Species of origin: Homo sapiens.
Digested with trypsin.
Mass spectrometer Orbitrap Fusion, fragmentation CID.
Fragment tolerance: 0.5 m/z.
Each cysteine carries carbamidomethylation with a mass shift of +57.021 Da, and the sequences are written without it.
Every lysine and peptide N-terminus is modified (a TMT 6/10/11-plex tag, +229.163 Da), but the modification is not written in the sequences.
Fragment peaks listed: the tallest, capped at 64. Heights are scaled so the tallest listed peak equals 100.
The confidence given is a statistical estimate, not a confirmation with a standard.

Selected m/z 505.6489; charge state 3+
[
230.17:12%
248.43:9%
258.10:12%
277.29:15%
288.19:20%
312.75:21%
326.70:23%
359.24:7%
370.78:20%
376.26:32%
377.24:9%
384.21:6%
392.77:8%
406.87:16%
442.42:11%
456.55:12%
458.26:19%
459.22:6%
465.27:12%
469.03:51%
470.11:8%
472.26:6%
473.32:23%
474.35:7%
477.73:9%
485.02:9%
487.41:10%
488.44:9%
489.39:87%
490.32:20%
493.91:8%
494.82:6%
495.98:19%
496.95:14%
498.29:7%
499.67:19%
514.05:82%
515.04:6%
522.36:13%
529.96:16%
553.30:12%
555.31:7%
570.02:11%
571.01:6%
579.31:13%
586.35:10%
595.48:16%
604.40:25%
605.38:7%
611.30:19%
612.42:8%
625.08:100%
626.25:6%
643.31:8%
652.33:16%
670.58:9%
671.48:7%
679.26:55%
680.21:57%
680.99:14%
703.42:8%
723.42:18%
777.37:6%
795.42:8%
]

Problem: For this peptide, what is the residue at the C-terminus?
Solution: K (lysine).

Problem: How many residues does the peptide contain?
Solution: 9 residues in total.

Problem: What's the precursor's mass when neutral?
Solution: Evaluating 3 × (m/z − 1.00728) gives 1513.925 Da.

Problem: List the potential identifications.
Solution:
1) ERLPSVDLK (very strong, 99%)

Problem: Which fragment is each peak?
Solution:
376.26	y1
377.24	y1 iso1
406.87	b5^2+
456.55	b6^2+
472.26	y2-NH3
487.41	a2
489.39	y2
490.32	y2 iso1
498.29	b2-NH3
514.05	b7^2+
586.35	y3-H2O
604.40	y3
605.38	y3 iso1
703.42	y4
795.42	b5-NH3

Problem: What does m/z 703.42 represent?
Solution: The m/z 703.42 peak is y4, meaning the last 4 residues (VDLK), charge 1+.

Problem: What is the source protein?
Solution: Sodium-dependent phosphate transporter 1 (SLC20A1, Q8WUM9), residues 331 to 339.

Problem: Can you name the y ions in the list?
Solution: y1, y2, y3 and y4.